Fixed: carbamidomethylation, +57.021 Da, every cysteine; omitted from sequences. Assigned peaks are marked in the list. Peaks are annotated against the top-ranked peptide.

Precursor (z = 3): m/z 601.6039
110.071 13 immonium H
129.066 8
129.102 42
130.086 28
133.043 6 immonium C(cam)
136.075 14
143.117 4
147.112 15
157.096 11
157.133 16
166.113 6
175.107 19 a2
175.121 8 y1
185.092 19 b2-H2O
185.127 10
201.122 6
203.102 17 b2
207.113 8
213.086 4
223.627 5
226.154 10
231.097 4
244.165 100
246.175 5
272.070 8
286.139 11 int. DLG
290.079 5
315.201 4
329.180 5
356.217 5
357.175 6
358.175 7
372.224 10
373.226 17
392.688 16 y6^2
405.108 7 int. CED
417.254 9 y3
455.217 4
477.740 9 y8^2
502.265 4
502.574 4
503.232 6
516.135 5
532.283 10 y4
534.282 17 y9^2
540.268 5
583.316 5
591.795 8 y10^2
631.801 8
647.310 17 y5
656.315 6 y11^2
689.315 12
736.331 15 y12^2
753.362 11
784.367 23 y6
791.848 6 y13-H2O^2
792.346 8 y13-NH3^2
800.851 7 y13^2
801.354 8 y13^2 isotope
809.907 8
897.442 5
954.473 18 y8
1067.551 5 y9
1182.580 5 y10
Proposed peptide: TTECEDLGIHDDKNR (99%)
Calculated monoisotopic mass: 1801.7901 Da
Mass error: -0.1 ppm
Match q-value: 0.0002
Order taken from the database: G8-I9, K13-N14

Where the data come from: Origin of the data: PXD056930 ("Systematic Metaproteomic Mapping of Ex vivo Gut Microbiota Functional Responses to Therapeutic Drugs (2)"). Digestion enzyme: trypsin. Mass spectrometer: Orbitrap Exploris 480. Fragmentation method: HCD.